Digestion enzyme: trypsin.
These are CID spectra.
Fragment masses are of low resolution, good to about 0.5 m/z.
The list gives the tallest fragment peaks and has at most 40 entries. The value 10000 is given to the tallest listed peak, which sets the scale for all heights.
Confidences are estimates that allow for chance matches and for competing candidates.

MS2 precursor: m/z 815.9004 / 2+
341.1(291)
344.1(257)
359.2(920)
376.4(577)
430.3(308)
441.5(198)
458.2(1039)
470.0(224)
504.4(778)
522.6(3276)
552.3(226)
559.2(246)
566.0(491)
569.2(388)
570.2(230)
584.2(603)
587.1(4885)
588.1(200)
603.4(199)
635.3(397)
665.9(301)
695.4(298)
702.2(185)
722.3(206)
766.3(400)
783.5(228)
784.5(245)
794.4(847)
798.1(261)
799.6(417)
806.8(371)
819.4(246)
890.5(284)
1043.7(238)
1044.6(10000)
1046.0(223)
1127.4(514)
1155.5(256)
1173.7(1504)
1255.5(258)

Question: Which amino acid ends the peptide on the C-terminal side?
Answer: Lysine (K)

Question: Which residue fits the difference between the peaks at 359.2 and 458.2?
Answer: Difference 99.0, in line with valine (V) (residue mass 99.1).

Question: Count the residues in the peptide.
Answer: Peptide length = 14 residues.

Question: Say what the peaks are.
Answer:
ion	m/z
b3-H2O	341.1
b3	359.2
y1	376.4
b4	458.2
y3	504.4
y9++	522.6
a5	559.2
b5-H2O	569.2
b5	587.1
b5 M+1	588.1
y4	635.3
y5	722.3
b8-H2O	794.4
y6	819.4
y7	890.5
y9	1044.6
b11	1127.4
y10-H2O	1155.5
y10	1173.7
b13	1255.5

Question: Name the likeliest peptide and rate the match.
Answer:
* DQDVEPGAPSMGAK(tmt) (very high, 99%)

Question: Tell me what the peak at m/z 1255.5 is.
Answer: Peak at m/z 1255.5, assigned b13: the first 13 residues (DQDVEPGAPSMGA), charge 1+.